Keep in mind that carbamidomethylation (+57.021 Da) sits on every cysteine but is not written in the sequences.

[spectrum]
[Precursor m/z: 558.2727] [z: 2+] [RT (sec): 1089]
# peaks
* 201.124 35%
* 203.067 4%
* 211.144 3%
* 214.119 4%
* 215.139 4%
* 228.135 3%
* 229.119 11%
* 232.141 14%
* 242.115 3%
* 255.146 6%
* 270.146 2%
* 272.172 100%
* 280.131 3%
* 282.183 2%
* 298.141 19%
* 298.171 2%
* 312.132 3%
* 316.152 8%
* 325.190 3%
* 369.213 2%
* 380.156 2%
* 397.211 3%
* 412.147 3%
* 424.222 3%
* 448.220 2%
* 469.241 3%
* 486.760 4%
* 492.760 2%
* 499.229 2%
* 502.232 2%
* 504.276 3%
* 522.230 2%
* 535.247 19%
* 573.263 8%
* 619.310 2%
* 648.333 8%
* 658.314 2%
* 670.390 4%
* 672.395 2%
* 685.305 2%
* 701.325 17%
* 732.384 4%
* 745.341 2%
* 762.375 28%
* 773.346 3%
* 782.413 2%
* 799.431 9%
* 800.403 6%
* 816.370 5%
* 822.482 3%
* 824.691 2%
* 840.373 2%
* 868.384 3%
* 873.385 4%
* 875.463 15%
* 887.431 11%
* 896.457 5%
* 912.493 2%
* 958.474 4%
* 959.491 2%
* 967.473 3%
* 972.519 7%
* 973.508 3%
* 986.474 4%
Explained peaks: y2 +PR = 272.172; y4 +DD = 502.232; y5 +A = 573.263; y6 +Q = 701.325; y7 +V = 800.403; y8 +S = 887.431; b2 +DL = 229.119; b3 +S = 316.152; y2-NH3 = 255.146; b3-H2O = 298.141; b4-H2O = 397.211; a2 = 201.124; int(VQ) = 228.135
Peptide matches:
1) DLSVQADDPR	almost certain
Molecular formula: C45H74N14O19 | Monoisotopic mass: 1114.5255 Da | Mass error: +4.8 ppm | Share of listed intensity explained: 50% | Backbone bonds with an ion: 6 of 9 | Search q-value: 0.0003 | Neutral mass: 1114.531 Da

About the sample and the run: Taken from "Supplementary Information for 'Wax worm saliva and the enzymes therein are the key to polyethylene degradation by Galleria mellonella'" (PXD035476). In terms of species, the sample is from Galleria mellonella. Sample details: material: saliva; time: larva; medium: beeswax. Cleavage enzyme: trypsin. MS used: Q Exactive HF.